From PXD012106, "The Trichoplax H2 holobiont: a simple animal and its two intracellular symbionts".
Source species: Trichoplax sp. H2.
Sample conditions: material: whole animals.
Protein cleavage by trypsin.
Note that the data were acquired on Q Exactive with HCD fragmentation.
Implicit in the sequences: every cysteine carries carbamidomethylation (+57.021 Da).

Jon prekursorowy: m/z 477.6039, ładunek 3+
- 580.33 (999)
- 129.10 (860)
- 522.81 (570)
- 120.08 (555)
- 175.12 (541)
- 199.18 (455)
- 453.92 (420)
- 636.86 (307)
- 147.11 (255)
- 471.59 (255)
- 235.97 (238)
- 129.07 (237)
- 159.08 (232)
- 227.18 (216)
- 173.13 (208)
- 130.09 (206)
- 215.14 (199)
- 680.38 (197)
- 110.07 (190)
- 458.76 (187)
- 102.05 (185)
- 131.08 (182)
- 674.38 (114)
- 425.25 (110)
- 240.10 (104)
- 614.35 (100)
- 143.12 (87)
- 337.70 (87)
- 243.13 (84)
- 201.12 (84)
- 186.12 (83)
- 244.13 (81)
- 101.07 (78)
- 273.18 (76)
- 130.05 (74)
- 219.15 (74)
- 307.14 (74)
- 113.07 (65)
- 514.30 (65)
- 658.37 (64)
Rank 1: ASIDKLEELTRR - 99%
Elemental formula: C60H107N19O21 | Precursor mass error: +0.7 ppm | Matched intensity: 53% | Protein: Hypoxia up-regulated protein 1 (TRIADDRAFT_33578, B3SCT3) | Observed mass: 1429.790 Da | Residues whose order the peaks leave open: L6-E7, L9-R11
Peak assignments: y9(2+) (580.33), y8(2+) (522.81), y1 (175.12), y11(3+) (453.92), y10(2+) (636.86), parent-H2O(3+) (471.59), b2 (159.08), int. SI-CO (173.13), int. LT (215.14), y11(2+) (680.38), y7(2+) (458.76), immonium E (102.05), a2 (131.08), y5(2+) (337.70), int. LE (243.13), int. SI (201.12), y4(2+) (273.18), y8-NH3(2+) (514.30)